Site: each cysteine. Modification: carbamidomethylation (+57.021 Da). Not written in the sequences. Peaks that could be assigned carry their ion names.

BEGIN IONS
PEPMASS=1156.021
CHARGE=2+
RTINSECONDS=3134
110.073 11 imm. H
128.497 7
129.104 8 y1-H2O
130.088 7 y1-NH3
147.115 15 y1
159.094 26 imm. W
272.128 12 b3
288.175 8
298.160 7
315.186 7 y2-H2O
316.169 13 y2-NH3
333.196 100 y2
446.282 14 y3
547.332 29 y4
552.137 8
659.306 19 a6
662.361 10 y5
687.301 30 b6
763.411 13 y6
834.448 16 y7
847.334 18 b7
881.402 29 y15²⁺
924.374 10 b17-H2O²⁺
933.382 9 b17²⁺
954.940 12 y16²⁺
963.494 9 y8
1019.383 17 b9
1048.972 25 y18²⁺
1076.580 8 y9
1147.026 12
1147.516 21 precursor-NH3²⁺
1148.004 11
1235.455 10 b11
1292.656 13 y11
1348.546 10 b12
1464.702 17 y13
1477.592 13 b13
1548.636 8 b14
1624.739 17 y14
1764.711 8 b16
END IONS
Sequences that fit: {"VDGMFHCGDSELEATDTIWK": "confident, 99%"}
PTMs: only the fixed ones
Monoisotopic mass: 2309.9933 Da
Intensity explained: 92%
Cleavages seen: 16 of 19
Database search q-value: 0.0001
From protein: Phosphoesterase (CKN69_12920, A0A2R8A1R2)
Species: Carnobacterium divergens

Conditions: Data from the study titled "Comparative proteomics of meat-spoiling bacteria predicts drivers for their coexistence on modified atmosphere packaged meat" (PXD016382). Sample details: material: bacterial cells; medium: meat simulation medium; time: exponential growth phase. Digestion was done with trypsin. Note that the data were acquired on Q Exactive HF-X with HCD fragmentation.